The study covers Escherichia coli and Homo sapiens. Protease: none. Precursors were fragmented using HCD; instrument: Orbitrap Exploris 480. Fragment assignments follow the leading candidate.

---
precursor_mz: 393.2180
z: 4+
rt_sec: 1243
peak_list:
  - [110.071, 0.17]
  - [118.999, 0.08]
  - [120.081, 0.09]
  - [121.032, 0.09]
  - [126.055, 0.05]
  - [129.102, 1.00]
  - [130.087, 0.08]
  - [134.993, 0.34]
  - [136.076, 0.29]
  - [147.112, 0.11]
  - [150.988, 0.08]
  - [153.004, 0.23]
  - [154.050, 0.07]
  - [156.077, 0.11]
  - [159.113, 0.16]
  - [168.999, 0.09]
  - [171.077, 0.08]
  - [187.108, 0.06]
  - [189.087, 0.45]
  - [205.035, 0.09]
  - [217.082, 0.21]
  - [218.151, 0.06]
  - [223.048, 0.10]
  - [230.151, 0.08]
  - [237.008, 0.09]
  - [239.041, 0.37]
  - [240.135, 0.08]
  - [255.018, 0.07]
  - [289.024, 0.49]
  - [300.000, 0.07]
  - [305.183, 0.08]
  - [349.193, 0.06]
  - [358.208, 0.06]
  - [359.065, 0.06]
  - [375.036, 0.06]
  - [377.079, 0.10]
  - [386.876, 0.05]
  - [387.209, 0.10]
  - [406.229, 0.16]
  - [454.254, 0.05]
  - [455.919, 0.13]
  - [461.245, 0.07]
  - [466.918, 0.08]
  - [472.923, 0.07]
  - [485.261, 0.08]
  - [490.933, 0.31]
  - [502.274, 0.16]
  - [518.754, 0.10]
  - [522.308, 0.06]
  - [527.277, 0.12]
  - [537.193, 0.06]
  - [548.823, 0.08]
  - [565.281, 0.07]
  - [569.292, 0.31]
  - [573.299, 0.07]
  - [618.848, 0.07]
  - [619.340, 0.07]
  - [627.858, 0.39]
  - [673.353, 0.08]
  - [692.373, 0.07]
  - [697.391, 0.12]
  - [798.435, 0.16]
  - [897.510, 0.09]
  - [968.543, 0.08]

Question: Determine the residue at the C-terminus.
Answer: Lysine, symbol K.

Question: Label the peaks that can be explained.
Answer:
147.112	y_1 +K
218.151	y_2 +A
305.183	y_3 +S
406.229	y_4 +T
569.292	y_5 +Y
697.391	y_6 +K
349.193	y_6^2
798.435	y_7 +T
897.510	y_8 +V
968.543	y_9 +A
548.823	y_10^2 +K
627.858	y_12^2 +GT
692.373	y_13^2 +E
490.933	y_14^3 +S
187.108	b_2 +VS
673.353	b_7
129.102	y_1-H2O
130.087	y_1-NH3
618.848	y_12-H2O^2
619.340	y_12-NH3^2
159.113	a_2
358.208	int(GTKA)
136.076	immonium Y

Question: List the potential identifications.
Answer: VSEGTKAVTKYTSAK
P(correct): 99%

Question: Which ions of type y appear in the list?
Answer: y1, y2, y3, y4, y5, y6, y7, y8, y9, y10, y12, y13 and y14.

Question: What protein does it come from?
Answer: Histone H2B type 1-J (H2BC11, P06899, Homo sapiens), residues 112 to 126; it is shared, with other genes numbering 2.

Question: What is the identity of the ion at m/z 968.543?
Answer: m/z 968.543, ion y_9, the last 9 residues (AVTKYTSAK), charge 1+.

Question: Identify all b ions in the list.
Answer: b2 and b7.